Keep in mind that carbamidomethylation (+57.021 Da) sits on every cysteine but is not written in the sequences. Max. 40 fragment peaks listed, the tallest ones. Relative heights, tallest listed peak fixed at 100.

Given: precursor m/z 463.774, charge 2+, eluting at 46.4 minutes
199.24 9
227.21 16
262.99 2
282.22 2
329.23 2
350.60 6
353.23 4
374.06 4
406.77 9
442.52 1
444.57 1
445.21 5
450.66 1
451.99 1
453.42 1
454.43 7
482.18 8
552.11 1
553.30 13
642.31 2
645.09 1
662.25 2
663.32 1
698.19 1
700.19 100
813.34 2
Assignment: ILFAEATR[+6.0201] (confidence 99%)
Explained intensity: 82%
Bonds covered: 5 of 7
Source protein: 26S proteasome non-ATPase regulatory subunit 8 (Psmd8, Q9CX56)
Protein's organism: Mus musculus
Measured neutral mass: 925.533 Da
Order not shown by the fragments: A6-R8
Identified fragments: 700.19 -> y6 | 227.21 -> b2 | 553.30 -> y5 | 199.24 -> a2 | 482.18 -> y4 | 350.60 -> y6^2+ | 445.21 -> b4 | 353.23 -> y3 | 374.06 -> b3 | 813.34 -> y7

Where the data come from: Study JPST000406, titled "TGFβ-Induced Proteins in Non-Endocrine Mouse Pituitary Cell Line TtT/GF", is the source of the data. Taxon: Mus musculus. The sample: strain: TtT/GF; material: cultured cells; silac mix: vehicle (light) and TGFβ (heavy); fraction: fraction 11. Protease used: trypsin. The mass spectrometer used for acquisition was LTQ Orbitrap. Low-resolution MS/MS; allow 0.5 m/z on fragment masses.